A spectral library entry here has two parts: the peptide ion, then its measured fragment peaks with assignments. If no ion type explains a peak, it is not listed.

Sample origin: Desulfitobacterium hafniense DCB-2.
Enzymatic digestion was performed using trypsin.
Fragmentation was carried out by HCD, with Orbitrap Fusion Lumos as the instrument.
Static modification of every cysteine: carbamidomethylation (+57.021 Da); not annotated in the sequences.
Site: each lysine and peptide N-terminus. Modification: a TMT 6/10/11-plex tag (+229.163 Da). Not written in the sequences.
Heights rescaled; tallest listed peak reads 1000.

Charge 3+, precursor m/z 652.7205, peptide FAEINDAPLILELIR
1200.649(16) b9+
1172.656(10) a9+
1152.702(34) y10+
1037.674(58) y9+
990.512(219) b7+
973.487(23) b7-NH3+
966.637(724) y8+
962.518(31) a7+
949.614(22) y8-NH3+
948.626(10) y8-H2O+
919.475(611) b6+
902.451(61) b6-NH3+
901.463(14) b6-H2O+
869.584(250) y7+
804.448(102) b5+
776.452(15) a5+
756.500(409) y6+
690.405(373) b4+
679.441(32) PLILEL internal
672.395(43) b4-H2O+
662.410(52) a4+
643.416(336) y5+
626.389(14) y5-NH3+
577.321(1000) b3+
566.357(57) PLILE internal
559.310(18) b3-H2O+
549.326(130) a3+
530.332(138) y4+
513.304(12) y4-NH3+
512.321(15) y4-H2O+
483.823(25) y8++
469.304(47) LILE internal
448.278(257) b2+
437.313(32) PLIL internal
420.283(35) a2+
401.289(125) y3+
384.262(35) y3-NH3+
377.240(147) b1+
356.219(119) ILE internal
349.245(59) a1+
343.163(53) IND internal
340.261(16) LIL internal
324.230(120) PLI internal
301.115(15) NDA internal
288.204(47) y2+
271.177(59) y2-NH3+
243.135(102) EI internal
230.171(116) tag ion
230.078(121) ND internal
228.135(41) IN internal
227.176(76) LI internal
215.140(29) EI-CO internal
211.145(299) PL internal
202.083(37) ND-CO internal
199.181(81) LI-CO internal
183.150(324) PL-CO internal
175.120(229) y1+
169.098(10) AP internal
158.093(25) y1-NH3+
102.055(12) imm(E)
Confidence: secure

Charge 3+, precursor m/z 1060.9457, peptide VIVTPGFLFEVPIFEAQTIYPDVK
1749.967(21) y13+
1431.848(223) b11+
1403.855(29) a11+
1374.756(21) y10-H2O+
1332.780(374) b10+
1304.785(36) a10+
1263.716(35) y9+
1203.739(120) b9+
1192.683(37) y8+
1175.655(31) y8-NH3+
1064.622(132) y7+
1056.669(452) b8+
1028.672(35) a8+
963.575(152) y6+
943.584(679) b7+
915.588(104) a7+
850.490(693) y5+
796.515(410) b6+
691.347(113) PGFLFE internal
687.426(1000) y4+
686.353(48) PIFEAQ internal
669.413(23) y4-H2O+
642.441(957) b4+
624.430(147) b4-H2O+
614.447(29) a4+
590.373(120) y3+
562.305(31) PGFLF internal
558.294(115) PIFEA internal
541.393(466) b3+
513.397(44) a3+
487.256(182) PIFE internal
476.216(31) FEAQ internal
475.346(644) y2+
475.220(21) YPDV internal
442.324(313) b2+
415.235(56) PGFL internal
414.329(39) a2+
390.204(48) LFE internal
376.277(314) y1+
376.188(25) FEV internal
376.151(38) YPD internal
358.214(155) PIF internal
348.156(100) FEA internal
329.240(223) b1+
329.146(28) EAQ internal
302.151(114) PGF internal
301.244(48) a1+
301.151(29) AQT internal
283.141(80) AQT-H2O internal
277.119(331) FE internal
261.160(91) FL internal
249.124(75) FE-CO internal
233.165(78) FL-CO internal
230.171(221) tag ion
230.114(29) QT internal
213.087(53) PD internal
212.103(72) QT-H2O internal
211.144(279) PI internal
200.103(38) AQ internal
197.129(30) VP internal
183.149(322) PI-CO internal
155.082(38) PG internal
136.076(21) imm(Y)
120.081(511) imm(F)
Confidence: secure

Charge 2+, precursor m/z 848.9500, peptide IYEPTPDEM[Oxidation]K
1290.646(100) y9-CH4SO+
1174.586(37) b8+
1062.537(46) y7+
1045.543(110) b7+
998.539(374) y7-CH4SO+
901.487(27) y6-CH4SO+
864.437(47) y5+
833.463(105) b5+
816.951(237) parent-CH4SO++
805.469(55) a5+
800.438(401) y5-CH4SO+
732.415(43) b4+
703.385(54) y4-CH4SO+
635.363(446) b3+
607.368(183) a3+
588.358(208) y3-CH4SO+
506.320(332) b2+
478.325(136) a2+
459.315(140) y2-CH4SO+
376.277(137) y1+
343.256(426) b1+
342.131(32) PDE internal
315.261(355) a1+
230.171(1000) tag ion
136.076(33) imm(Y)
Confidence: secure

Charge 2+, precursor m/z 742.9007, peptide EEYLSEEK
1126.587(95) y7+
1109.522(57) b7+
997.549(71) y6+
980.481(175) b6+
952.485(58) a6+
851.440(124) b5+
834.478(75) y5+
833.426(67) b5-H2O+
764.406(190) b4+
721.396(219) y4+
651.322(326) b3+
634.363(71) y3+
623.327(137) a3+
505.321(142) y2+
488.258(343) b2+
460.263(123) a2+
376.277(280) y1+
359.215(411) b1+
331.220(208) a1+
230.171(1000) tag ion
136.076(38) imm(Y)
Confidence: secure

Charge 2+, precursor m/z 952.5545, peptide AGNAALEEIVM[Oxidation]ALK
1539.898(36) y13-CH4SO+
1528.830(16) b13+
1464.831(49) b13-CH4SO+
1415.743(17) b12+
1368.835(41) y11-CH4SO+
1351.746(94) b12-CH4SO+
1344.708(21) b11+
1297.797(65) y10-CH4SO+
1280.709(133) b11-CH4SO+
1226.759(106) y9-CH4SO+
1197.672(276) b10+
1179.662(15) b10-H2O+
1177.674(21) y8+
1169.677(183) a10+
1113.676(130) y8-CH4SO+
1098.603(414) b9+
1081.578(24) b9-NH3+
1070.608(131) a9+
985.519(713) b8+
984.633(96) y7-CH4SO+
968.493(29) b8-NH3+
967.506(15) b8-H2O+
957.524(105) a8+
920.554(1000) parent-CH4SO++
856.476(334) b7+
855.589(104) y6-CH4SO+
839.452(46) b7-NH3+
828.480(63) a7+
806.505(24) y5+
742.505(180) y5-CH4SO+
727.433(282) b6+
707.435(33) y4+
699.438(46) a6+
643.436(256) y4-CH4SO+
614.348(402) b5+
597.322(17) b5-NH3+
586.353(95) a5+
560.399(194) y3+
543.311(268) b4+
515.316(142) a4+
489.362(183) y2+
472.274(240) b3+
444.279(71) a3+
443.215(20) ALEE internal
376.277(327) y1+
372.178(44) LEE internal
358.230(78) b2+
330.235(14) a2+
301.208(150) b1+
273.213(106) a1+
259.093(28) EE internal
243.135(24) LE internal
243.110(15) GNA internal
230.171(460) tag ion
Confidence: secure

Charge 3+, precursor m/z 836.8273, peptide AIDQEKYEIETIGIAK
1347.778(51) y10-H2O+
1203.732(65) y9+ 13C
1202.728(61) y9+
1073.682(79) y8+
1048.089(52) y14++
975.039(114) b13++
960.592(103) y7+
937.516(56) b12-H2O++
889.985(113) b11++
880.982(125) b11-H2O++
839.464(244) b10++
831.553(175) y6+
831.157(66) parent-NH3+++
786.422(91) b5+
775.444(126) b9++ 13C
774.941(108) b9++
730.502(99) y5+
718.399(324) b8++
657.377(72) b4+
653.878(102) b7++
617.422(398) y4+
572.345(128) b6++
560.400(57) y3+
529.322(403) b3+
447.315(343) y2+
414.293(146) b2+
386.297(54) a2+
376.277(418) y1+
301.209(173) b1+
273.213(107) a1+
272.161(43) TIG internal
230.171(1000) tag ion
136.076(98) imm(Y)
Confidence: secure